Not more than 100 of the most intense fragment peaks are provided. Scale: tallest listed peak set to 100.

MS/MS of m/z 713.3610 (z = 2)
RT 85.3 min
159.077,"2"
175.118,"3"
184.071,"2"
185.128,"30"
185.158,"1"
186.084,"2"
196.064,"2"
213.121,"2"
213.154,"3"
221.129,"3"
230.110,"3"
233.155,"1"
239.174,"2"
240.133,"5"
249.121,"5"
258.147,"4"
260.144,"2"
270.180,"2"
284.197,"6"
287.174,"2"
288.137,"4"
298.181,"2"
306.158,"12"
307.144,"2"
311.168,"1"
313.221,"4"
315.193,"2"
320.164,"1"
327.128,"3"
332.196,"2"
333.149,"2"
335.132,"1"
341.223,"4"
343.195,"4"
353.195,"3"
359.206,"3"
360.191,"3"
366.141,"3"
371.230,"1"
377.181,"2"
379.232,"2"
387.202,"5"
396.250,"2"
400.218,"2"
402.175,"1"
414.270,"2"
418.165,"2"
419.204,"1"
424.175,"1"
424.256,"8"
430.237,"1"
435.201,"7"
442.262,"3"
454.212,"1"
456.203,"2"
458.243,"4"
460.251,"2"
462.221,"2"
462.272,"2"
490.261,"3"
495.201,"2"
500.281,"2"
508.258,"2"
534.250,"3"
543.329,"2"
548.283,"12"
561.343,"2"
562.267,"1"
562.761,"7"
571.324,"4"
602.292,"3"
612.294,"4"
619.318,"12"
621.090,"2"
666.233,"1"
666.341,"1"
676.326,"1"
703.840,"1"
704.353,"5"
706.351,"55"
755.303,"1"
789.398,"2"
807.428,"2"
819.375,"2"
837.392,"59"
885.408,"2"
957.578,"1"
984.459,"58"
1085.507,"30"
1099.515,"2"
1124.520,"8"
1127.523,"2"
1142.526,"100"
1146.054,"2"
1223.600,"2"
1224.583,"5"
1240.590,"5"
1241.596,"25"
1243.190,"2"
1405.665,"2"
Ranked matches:
  ALVGTFMSALEMR - 99%
Modifications: none
Formula: C62H104N16O18S2
Monoisotopic mass: 1424.7156 Da
Intensity explained: 76%
Protein: Triokinase/FMN cyclase (Tkfc, Q4KLZ6)
Residues: 298-310
Species: Rattus norvegicus
Stretches of unproven order: A1-L2
Identified fragments: 175.12 (y1), 306.16 (y2), 435.20 (y3), 548.28 (y4), 619.32 (y5), 706.35 (y6), 837.39 (y7), 419.20 (y7²⁺), 984.46 (y8), 1085.51 (y9), 1142.53 (y10), 1241.60 (y11), 185.13 (b2), 284.20 (b3), 442.26 (b5), 602.29 (y5-NH3), 819.38 (y7-H2O), 534.25 (y9-H2O²⁺), 1124.52 (y10-H2O), 562.76 (y10-H2O²⁺), 1223.60 (y11-H2O), 1224.58 (y11-NH3), 612.29 (y11-H2O²⁺), 424.26 (b5-H2O), 571.32 (b6-H2O), 789.40 (b8-H2O), 414.27 (a5), 704.35 (p-H2O²⁺), 159.08 (int. GT), 221.13 (int. TF-CO), 249.12 (int. TF), 270.18 (int. LVG), 371.23 (int. LVGT)

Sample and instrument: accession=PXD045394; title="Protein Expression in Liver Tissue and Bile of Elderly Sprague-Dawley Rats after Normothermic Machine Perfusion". Species: Rattus norvegicus. Recorded for this sample: strain: Sprague-Dawley; material: liver tissue. Peptides were produced with trypsin as the protease. Analysis was carried out on impact II.